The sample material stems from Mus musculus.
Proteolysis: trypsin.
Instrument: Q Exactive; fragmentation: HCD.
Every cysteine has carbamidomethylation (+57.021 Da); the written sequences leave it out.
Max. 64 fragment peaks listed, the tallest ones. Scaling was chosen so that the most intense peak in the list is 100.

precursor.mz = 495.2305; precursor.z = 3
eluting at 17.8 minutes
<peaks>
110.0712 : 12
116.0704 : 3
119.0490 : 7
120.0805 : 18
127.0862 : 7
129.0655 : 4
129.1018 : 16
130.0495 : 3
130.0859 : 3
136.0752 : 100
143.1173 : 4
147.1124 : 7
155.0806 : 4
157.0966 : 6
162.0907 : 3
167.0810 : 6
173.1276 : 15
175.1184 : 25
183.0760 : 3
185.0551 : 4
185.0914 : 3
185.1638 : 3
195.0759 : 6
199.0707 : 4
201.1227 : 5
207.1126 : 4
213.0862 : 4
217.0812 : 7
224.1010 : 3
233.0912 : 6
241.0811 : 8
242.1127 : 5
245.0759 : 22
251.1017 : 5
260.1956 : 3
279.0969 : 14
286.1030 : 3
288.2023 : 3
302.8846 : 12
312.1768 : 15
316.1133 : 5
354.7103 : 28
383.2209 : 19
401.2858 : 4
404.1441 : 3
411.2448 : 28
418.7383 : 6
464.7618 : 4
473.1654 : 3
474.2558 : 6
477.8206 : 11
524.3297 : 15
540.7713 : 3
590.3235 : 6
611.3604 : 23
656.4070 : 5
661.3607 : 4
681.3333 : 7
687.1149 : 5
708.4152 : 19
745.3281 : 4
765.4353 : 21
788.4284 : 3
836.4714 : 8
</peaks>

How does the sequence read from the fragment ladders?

Precursor neutral mass is 1482.670 Da (m/z 495.2305, charge state 3+).

Here is the y series, read from the C-terminus and starting from water plus a proton (19.018):
y1 175.1184: +156.1006 = R
y2 312.1768: +137.0584 = H
y3 411.2448: +99.0680 = V
y4 524.3297: +113.0849 = L/I
y5 611.3604: +87.0307 = S
y6 708.4152: +97.0548 = P
y7 765.4353: +57.0201 = G
y8 836.4714: +71.0361 = A
Whole peptide (MH+) minus the last y ion: 647.21 = unidentified residues

b ladder, starting at 1.007 for a proton, read from the N-terminus:
b 241.0811: +240.0738 = unidentified residues
b 404.1441: +163.0630 = Y

From b 404.1441, y 836.4714 and the neutral mass: 244.07 = possibly D + E, or M(+15.99) + P

These steps get as far as (240.0738 Da)Y(244.07 Da)AGPSLVHR, leaving the gaps open. Read L as L or I.

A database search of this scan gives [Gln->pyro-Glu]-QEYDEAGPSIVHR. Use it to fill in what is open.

[Gln->pyro-Glu]-QE weighs 240.075, for the gap of 240.0738.
DE weighs 244.070, for the gap of 244.07.
The peptide's calculated mass is 1482.674 Da.

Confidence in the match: 99%
Explained peaks:
| m/z | ion |
|---|---|
| 175.1184 | y1 |
| 312.1768 | y2 |
| 411.2448 | y3 |
| 524.3297 | y4 |
| 611.3604 | y5 |
| 708.4152 | y6 |
| 354.7103 | y6²⁺ |
| 765.4353 | y7 |
| 383.2209 | y7²⁺ |
| 836.4714 | y8 |
| 418.7383 | y8²⁺ |
| 540.7713 | y10²⁺ |
| 241.0811 | b2 |
| 404.1441 | b3 |
| 474.2558 | y9-H2O²⁺ |
| 213.0862 | a2 |
| 127.0862 | GP-CO internal |
| 129.0655 | AG internal |
| 155.0806 | GP internal |
| 157.0966 | PS-CO internal |
| 167.0810 | PS-H2O internal |
| 173.1276 | SI-CO internal |
| 185.0914 | PS internal |
| 201.1227 | SI internal |
| 217.0812 | DE-CO internal |
| 224.1010 | GPS-H2O internal |
| 242.1127 | GPS internal |
| 245.0759 | DE internal |
| 251.1017 | YD-CO internal |
| 279.0969 | YD internal |
| 316.1133 | DEA internal |
| 110.0712 | H immonium |
| 136.0752 | Y immonium |